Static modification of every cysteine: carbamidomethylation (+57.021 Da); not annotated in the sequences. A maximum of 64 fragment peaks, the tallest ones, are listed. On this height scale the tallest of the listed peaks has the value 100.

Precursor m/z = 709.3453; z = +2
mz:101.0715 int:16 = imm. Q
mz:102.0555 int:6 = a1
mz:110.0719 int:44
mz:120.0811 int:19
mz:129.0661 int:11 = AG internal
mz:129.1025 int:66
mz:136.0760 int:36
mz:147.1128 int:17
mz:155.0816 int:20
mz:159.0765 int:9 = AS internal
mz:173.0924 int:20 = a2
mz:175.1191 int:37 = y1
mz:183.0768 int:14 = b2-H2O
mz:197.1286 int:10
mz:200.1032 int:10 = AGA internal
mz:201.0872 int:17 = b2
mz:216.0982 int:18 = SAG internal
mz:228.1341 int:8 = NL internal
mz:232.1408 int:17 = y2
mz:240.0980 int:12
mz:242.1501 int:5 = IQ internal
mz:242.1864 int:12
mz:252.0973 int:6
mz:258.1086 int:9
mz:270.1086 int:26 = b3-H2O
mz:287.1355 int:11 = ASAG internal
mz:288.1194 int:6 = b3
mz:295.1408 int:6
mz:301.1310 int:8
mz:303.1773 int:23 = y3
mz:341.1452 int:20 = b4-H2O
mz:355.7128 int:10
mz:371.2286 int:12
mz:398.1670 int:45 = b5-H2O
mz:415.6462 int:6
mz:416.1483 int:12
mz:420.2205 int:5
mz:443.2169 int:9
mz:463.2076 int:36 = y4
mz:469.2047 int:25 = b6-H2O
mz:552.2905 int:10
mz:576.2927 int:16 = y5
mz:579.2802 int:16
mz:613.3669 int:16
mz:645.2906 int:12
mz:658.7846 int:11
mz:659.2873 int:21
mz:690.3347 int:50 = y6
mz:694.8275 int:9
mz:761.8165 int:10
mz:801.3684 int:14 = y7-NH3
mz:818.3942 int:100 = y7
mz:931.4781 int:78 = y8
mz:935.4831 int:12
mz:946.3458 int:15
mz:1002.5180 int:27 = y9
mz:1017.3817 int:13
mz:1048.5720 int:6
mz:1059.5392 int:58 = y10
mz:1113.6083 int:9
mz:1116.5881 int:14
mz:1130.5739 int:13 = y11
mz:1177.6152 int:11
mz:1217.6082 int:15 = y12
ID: EASAGAIQNLCAGR (99%)
Monoisotopic mass: 1416.6780 Da | Precursor error: -1.3 ppm | Bonds covered: 12 of 13 | From protein: Catenin delta-1 (CTNND1, O60716) | Residues: 682-695 | Taxon: Homo sapiens | Observed mass: 1416.676 Da | Residues whose order the peaks leave open: E1-A2

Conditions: The sample was sourced from Homo sapiens. Sample conditions: material: bladder tissue; method: LC-MS/MS, Q Exactive HF. The spectra were recorded with HCD fragmentation.